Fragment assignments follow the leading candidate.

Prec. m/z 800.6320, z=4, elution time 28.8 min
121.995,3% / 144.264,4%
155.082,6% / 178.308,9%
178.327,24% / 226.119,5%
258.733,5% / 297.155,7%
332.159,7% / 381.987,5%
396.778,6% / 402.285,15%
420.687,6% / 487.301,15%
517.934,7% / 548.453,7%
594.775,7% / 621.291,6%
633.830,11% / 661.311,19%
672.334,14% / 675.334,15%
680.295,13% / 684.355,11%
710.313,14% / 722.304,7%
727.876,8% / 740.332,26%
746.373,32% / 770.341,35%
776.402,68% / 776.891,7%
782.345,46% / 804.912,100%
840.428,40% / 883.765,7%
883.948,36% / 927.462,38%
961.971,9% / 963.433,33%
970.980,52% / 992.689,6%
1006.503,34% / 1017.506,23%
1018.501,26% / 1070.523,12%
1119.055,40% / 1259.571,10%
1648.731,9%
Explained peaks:
155.082  PG internal
226.119  PQ internal
297.155  PGAA internal
517.934  y_15^3
594.775  b_14^2
621.291  b_15-18^2
633.830  y_12^2
661.311  b_7
684.355  y_13^2
727.876  y_14^2
746.373  y_24^3
776.402  y_15^2
804.912  y_16^2
840.428  y_17^2
883.948  y_18^2
927.462  y_19^2
961.971  y_20-18^2
963.433  b_11
970.980  y_20^2
1006.503  y_21^2
1070.523  y_23^2
1119.055  y_24^2
1259.571  b_15
1648.731  b_20
Putative peptide: FRGGGAN[+0.9840]GGTSPGAASSSAGPSTSSRPPQPSAPSR
Chance of being right: 0.80
Neutral mass: 3198.499 Da

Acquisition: The study's record names Yarrowia lipolytica and Rhodotorula toruloides. Recorded for this sample: strain: IFO0880; material: cells; method: label-free data-dependent acquisition, Orbitrap Fusion Lumos. Proteins were proteolysed with trypsin. Acquired with HCD fragmentation.